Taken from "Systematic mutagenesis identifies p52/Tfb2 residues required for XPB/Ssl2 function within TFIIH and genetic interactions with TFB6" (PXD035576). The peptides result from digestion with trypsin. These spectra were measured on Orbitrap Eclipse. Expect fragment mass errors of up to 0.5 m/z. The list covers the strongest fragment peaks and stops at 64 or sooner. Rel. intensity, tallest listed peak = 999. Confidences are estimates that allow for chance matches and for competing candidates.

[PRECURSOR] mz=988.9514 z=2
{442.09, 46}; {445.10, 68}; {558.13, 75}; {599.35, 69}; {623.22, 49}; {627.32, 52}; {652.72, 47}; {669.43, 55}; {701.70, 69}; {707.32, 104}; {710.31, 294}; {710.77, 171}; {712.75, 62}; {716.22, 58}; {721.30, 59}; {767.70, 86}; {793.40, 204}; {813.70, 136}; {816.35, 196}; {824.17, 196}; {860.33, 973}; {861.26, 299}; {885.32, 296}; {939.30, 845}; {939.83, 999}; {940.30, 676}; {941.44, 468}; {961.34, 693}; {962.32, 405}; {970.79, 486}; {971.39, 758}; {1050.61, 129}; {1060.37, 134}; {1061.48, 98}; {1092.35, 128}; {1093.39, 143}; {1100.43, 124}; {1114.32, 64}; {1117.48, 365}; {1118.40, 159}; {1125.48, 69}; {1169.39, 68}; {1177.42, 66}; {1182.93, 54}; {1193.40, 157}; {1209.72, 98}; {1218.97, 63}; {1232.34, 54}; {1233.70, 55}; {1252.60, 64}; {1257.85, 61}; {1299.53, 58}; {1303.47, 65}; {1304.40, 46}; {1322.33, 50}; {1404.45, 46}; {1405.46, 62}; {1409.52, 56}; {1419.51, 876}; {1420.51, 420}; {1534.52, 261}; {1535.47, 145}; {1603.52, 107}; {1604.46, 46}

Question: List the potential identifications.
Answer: SIEIDPETMTPEEMAQR
Confidence in the match: confident

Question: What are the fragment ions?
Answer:
860.33 → y7
961.34 → y8
1092.35 → y9
1193.40 → y10
1419.51 → y12
710.31 → y12++
1534.52 → y13
767.70 → y13++
824.17 → y14++
558.13 → b5
885.32 → b8
1117.48 → b10
1603.52 → b14
652.72 → y11-H2O++
1100.43 → b10-NH3
627.32 → a6
861.26 → y7 isotope
962.32 → y8 isotope
1118.40 → b10 isotope
1420.51 → y12 isotope
1535.47 → y13 isotope
1604.46 → b14 isotope

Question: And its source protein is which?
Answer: Protein MPE1 (MPE1, P35728), residues 221 to 237.

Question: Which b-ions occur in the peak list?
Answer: b5, b8, b10 and b14.